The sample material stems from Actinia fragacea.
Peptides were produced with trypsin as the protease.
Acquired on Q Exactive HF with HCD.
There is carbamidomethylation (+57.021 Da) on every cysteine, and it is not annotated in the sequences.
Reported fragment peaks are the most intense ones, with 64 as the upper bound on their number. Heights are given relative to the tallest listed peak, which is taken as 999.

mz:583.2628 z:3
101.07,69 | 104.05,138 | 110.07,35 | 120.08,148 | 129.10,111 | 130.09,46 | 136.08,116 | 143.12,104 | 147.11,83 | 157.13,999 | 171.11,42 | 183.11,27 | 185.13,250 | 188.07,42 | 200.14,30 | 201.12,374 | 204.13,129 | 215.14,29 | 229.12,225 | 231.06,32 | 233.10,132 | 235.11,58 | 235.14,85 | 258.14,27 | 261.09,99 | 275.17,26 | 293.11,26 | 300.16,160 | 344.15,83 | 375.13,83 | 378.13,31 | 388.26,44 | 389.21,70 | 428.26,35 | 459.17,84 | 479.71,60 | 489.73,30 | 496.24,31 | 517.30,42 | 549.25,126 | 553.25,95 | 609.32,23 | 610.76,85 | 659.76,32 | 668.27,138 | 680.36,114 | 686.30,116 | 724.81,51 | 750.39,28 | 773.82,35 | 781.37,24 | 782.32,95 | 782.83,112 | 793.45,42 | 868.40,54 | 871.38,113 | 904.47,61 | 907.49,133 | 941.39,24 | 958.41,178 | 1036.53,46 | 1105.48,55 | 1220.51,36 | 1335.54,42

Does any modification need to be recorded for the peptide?
Negative.

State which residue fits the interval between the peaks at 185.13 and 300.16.
Gap of 115.03 observed, consistent with residue mass 115.03 for aspartate (D).

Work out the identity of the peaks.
{"y1 +K": 147.11, "y2 +G": 204.13, "y4 +GQ": 389.21, "y5 +C": 549.25, "y6 +H": 686.30, "y8 +GQ": 871.38, "y9 +S": 958.41, "y9²⁺": 479.71, "y10 +F": 1105.48, "y10²⁺": 553.25, "y11 +D": 1220.51, "y11²⁺": 610.76, "y12 +D": 1335.54, "y12²⁺": 668.27, "y13²⁺ +L": 724.81, "y14²⁺ +D": 782.32, "b2 +AI": 185.13, "b3 +D": 300.16, "y1-H2O": 129.10, "y1-NH3": 130.09, "y9-NH3": 941.39, "y12-NH3²⁺": 659.76, "y14-NH3²⁺": 773.82, "a2": 157.13, "internal ID-CO": 201.12, "internal ID": 229.12, "internal DD": 231.06, "internal FS": 235.11, "internal DLD": 344.15, "internal DDF": 378.13, "internal DLDD": 459.17, "immonium Q": 101.07, "immonium H": 110.07, "immonium F": 120.08, "y14²⁺ isotope": 782.83}

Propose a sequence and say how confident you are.
AIDLDDFSGQHCGQGK (99%)